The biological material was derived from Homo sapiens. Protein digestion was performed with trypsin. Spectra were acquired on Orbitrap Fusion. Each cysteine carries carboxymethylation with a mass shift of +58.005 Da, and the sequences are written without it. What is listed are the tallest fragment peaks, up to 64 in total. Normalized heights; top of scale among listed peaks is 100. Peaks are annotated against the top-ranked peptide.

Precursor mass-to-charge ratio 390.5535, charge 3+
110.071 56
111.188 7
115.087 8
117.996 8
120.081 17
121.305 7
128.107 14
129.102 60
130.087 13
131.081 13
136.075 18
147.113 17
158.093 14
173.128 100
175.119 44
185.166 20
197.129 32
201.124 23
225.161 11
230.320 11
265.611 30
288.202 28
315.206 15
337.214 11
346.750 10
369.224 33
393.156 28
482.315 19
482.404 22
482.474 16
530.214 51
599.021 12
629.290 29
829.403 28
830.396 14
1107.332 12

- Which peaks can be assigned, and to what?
  y1 at 175.119 | y3 at 393.156 | y4 at 530.214 | y4 2+ at 265.611 | y5 at 629.290 | y7 at 829.403 | y1-NH3 at 158.093 | b2-NH3 at 225.161 | immonium H at 110.071

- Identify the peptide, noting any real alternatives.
  KLVSIVHGCR [99%]

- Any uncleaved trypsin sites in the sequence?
  1 skipped, after K1.

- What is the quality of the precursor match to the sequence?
  The calculated m/z comes out at 390.5535, for an error of 0.0 ppm.

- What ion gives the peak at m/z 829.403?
  The ion y7 gives the peak at m/z 829.403; it corresponds to the last 7 residues (SIVHGCR), charge 1+.